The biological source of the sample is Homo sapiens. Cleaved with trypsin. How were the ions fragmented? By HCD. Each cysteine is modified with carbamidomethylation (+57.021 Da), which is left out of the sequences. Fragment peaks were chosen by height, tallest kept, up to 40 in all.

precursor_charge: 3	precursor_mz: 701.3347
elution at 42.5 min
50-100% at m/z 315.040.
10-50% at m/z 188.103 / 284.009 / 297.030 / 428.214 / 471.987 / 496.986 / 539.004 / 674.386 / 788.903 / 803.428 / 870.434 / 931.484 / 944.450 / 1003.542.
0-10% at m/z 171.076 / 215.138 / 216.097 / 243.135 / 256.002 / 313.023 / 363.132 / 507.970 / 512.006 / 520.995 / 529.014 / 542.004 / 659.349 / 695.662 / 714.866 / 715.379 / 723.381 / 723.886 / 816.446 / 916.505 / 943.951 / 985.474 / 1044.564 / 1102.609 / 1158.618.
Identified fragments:
mz,ion
674.386,y5
803.428,y6 +E
916.505,y7 +L
1003.542,y8 +S
1102.609,y9 +V
659.349,y11++ +NT
723.381,y12++ +Q
788.903,y13++ +M
870.434,y14++ +Y
943.951,y15++ +M[+15.9949]
216.097,b2 +NT
363.132,b3 +M[+15.9949]
714.866,y12-NH3++
985.474,y16-H2O++
188.103,a2
695.662,parent-NH3+++
723.886,y12++ 13C
944.450,y15++ 13C
Putative peptide: NTM[+15.9949]YMQNTVSLEEELRK
Probability correct: 99%
Runners-up: none
Formula: C87H144N24O32S2
Theoretical neutral mass: 2100.9820 Da
Mass error: +0.1 ppm
Explained intensity: 40%
Bonds covered: 10 of 16
Protein: Protein Hook homolog 3 (HOOK3, Q86VS8)
Taxon: Homo sapiens
Measured neutral mass: 2100.982 Da